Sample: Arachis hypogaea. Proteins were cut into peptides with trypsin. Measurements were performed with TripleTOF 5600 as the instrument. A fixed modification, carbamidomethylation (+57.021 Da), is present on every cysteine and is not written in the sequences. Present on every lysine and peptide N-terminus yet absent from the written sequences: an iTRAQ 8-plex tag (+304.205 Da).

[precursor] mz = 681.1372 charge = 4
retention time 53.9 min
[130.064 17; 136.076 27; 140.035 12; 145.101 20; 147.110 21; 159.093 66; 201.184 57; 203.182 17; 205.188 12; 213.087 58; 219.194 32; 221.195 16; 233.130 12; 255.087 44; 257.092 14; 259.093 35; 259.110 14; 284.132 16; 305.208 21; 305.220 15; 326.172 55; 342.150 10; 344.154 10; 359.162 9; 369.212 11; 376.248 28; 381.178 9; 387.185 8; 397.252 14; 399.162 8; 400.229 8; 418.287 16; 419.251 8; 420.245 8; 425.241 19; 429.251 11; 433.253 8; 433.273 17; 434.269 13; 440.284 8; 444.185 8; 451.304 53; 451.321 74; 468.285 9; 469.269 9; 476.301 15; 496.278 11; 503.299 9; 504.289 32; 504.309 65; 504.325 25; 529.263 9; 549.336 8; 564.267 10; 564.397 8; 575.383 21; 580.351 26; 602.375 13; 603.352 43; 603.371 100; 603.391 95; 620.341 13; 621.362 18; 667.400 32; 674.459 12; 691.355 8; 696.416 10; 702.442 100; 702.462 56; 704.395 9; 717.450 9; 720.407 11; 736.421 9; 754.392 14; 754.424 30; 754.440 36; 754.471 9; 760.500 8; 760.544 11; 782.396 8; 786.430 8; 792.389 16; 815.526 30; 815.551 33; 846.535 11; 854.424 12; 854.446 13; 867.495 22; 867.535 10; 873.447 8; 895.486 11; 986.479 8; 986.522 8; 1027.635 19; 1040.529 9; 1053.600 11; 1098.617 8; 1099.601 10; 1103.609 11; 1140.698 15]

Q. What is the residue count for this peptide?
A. It has 20 residues.

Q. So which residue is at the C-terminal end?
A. K = lysine.

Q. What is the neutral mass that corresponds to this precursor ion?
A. (m/z − 1.00728) × 4 = 2720.520 Da.

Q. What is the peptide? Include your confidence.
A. {"AGAVVLPDLVATQEWLSSEK": "99%"}

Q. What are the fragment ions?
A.
| m/z | ion |
|---|---|
| 451.321 | y1 |
| 580.351 | y2 |
| 667.400 | y3 |
| 754.424 | y4 |
| 867.495 | y5 |
| 1053.600 | y6 |
| 376.248 | b1 |
| 433.273 | b2 |
| 504.309 | b3 |
| 603.371 | b4 |
| 702.442 | b5 |
| 815.526 | b6 |
| 1140.698 | b9 |
| 736.421 | y4-H2O |
| 575.383 | a4 |
| 326.172 | LPD internal |
| 425.241 | VLPD internal |
| 444.185 | QEW internal |
| 496.278 | PDLVA internal |
| 159.093 | immonium W |

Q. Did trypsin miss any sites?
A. No missed cleavages.

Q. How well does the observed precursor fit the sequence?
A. Calc. m/z 681.1375, error -0.5 ppm.

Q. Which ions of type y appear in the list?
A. y1, y2, y3, y4, y5 and y6.

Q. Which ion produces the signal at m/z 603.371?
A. The signal at m/z 603.371 corresponds to b4, namely the first 4 residues (AGAV), charge 1+.